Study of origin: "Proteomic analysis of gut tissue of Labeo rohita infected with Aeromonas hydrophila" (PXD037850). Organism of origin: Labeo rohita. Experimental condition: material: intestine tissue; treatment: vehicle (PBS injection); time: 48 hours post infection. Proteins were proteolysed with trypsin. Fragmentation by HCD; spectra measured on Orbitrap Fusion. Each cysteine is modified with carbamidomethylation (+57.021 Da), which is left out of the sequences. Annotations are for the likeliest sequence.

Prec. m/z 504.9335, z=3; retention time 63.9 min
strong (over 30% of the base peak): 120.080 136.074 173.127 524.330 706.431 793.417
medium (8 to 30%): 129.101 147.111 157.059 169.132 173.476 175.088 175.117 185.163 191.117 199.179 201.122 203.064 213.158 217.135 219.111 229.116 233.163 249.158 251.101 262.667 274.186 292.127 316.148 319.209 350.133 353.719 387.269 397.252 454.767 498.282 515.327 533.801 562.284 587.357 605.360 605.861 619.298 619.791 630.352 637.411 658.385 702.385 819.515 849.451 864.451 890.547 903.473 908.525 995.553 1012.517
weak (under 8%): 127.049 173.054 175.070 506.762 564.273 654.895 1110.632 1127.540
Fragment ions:
175.07: a2+
175.12: y1+
203.06: b2+
262.67: y4++
274.19: y2+
316.15: b3+
319.21: y5++
387.27: y3+
397.25: y7++
454.77: y8++
498.28: y9++
524.33: y4+
533.80: y10++
637.41: y5+
908.53: y8+
995.55: y9+
Call: SDLMASN(deam)GVIHIVR, probability 99%
Mods: deamidation on N7
Molecular formula: C64H109N19O21S
Calculated mass: 1511.7766 Da
From protein: Periostin (ROHU_026049, A0A498MIN9)
Order taken from the database: S1-D2, G8-V9